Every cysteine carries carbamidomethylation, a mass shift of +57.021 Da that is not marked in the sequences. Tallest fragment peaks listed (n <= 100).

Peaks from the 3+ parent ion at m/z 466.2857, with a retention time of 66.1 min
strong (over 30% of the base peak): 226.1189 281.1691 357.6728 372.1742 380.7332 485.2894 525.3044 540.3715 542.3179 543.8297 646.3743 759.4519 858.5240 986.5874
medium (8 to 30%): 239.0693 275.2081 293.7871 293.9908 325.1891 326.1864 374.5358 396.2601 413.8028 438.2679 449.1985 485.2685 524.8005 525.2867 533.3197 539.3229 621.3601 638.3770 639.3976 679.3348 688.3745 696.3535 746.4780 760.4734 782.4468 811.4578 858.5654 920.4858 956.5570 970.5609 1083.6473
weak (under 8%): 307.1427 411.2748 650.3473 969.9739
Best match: TLVPQVIEELKK (confidence 0.99)
Mods: none; Formula: C64H113N15O19; Calculated monoisotopic mass: 1395.8337 Da; Matched intensity: 55%; Bond coverage: 6 of 11; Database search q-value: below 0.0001; Stretches of unproven order: T1-V3, E8-L10
Interpreted peaks: {"226.1189": "internal PQ", "275.2081": "y2", "372.1742": "internal IEE", "438.2679": "internal LVPQ", "485.2894": "y8-NH3++", "533.3197": "y9-H2O++", "539.3229": "b5", "542.3179": "y9++", "621.3601": "b6-NH3", "638.3770": "b6", "639.3976": "y11-H2O++", "646.3743": "y5", "696.3535": "internal PQVIEE", "759.4519": "y6", "858.5240": "y7", "986.5874": "y8", "1083.6473": "y9"}

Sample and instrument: Sample source (organism): Flavobacterium johnsoniae. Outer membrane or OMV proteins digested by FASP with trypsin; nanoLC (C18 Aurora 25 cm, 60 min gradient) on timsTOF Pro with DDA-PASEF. Experimental condition: medium: CYE medium. The proteins had been digested by trypsin. Mass spectrometer used: timsTOF Pro.